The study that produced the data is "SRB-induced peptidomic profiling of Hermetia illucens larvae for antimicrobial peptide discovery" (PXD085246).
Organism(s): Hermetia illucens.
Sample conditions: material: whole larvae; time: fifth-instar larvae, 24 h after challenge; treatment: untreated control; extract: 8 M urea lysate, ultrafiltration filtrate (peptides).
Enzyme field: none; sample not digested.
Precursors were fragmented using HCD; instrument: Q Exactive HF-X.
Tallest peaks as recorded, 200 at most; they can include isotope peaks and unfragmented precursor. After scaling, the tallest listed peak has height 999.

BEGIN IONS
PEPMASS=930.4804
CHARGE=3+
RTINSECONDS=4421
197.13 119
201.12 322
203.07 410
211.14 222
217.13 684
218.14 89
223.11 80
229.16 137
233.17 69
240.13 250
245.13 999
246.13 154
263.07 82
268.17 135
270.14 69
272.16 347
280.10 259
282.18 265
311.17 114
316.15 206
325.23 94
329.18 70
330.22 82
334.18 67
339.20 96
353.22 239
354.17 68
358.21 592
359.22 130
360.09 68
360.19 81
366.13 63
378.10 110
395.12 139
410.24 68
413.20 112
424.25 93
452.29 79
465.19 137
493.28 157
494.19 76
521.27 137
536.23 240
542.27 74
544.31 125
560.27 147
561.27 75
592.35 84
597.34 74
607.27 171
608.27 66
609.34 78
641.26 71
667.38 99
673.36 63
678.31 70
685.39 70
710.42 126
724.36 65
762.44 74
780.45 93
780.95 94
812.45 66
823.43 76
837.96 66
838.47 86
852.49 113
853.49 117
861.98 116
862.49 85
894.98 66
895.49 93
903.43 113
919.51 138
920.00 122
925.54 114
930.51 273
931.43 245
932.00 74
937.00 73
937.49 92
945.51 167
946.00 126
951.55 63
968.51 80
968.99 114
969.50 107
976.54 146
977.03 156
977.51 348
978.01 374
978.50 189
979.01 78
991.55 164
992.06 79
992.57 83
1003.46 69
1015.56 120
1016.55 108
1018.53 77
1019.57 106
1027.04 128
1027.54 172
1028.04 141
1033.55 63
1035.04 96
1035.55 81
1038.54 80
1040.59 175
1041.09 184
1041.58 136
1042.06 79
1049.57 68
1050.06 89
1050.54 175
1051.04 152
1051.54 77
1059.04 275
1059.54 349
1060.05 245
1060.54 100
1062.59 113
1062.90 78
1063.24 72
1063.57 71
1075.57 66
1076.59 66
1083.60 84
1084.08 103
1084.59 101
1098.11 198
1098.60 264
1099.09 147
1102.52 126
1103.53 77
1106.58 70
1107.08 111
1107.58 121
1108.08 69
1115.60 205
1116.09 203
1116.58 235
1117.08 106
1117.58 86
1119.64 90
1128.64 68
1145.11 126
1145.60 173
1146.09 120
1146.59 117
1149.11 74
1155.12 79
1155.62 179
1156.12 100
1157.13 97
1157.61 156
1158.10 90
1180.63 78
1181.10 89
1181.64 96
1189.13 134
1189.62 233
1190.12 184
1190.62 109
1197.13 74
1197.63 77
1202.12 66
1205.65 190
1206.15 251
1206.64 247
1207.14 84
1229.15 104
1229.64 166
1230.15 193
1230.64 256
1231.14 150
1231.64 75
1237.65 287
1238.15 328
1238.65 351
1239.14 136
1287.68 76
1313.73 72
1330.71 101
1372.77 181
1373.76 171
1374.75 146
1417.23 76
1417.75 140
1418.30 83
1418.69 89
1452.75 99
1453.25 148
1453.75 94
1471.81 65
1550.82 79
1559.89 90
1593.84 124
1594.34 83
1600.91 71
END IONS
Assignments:
358.21,internal LPF
203.07,b2
978.01,y16²⁺+i
1238.65,y20²⁺+2i
1059.54,y17²⁺+i
977.51,y16²⁺
1238.15,y20²⁺+i
1237.65,y20²⁺
1059.04,y17²⁺
280.10,y2
1206.15,y20-CH4SO²⁺+i
1206.64,y20-CH4SO²⁺+2i
1060.05,y17²⁺+2i
316.15,b3
1205.65,y20-CH4SO²⁺
1027.54,y17-CH4SO²⁺+i
945.51,y16-CH4SO²⁺
560.27,b5
1028.04,y17-CH4SO²⁺+2i
395.12,y3
521.27,internal PFIY
1239.14,y20²⁺+3i
359.22,internal LPF+i
1027.04,y17-CH4SO²⁺
946.00,y16-CH4SO²⁺+i
1102.52,y9
1107.58,y18-H2O²⁺+2i
968.99,y16-NH3²⁺
413.20,b4
1107.08,y18-H2O²⁺+i
378.10,y3-NH3
969.50,y16-NH3²⁺+i
1207.14,y20-CH4SO²⁺+3i
263.07,y2-NH3
968.51,y16-H2O²⁺
1550.82,y13-CH4SO
1103.53,y9+i
494.19,y4
561.27,b5+i
542.27,b5-H2O
641.26,y5
1106.58,y18-H2O²⁺
1003.46,y8
673.36,b6
Peptide: SDLPFIYPLERKIDVKSFFVDNM[Oxidation]
Probability: 0.90
Not ruled out: none close
PTMs: oxidation on M23; Molecular formula: C130H197N29O37S; Monoisotopic mass: 2788.4146 Da; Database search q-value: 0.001; From protein: Uncharacterized protein (HERILL_LOCUS7955, A0A7R8UQI8); Position in protein: 669-691; Taxon: Hermetia illucens; Precursor neutral mass: 2788.419 Da; Order taken from the database: S1-D2, P8-D14, K16-F18, N22-M23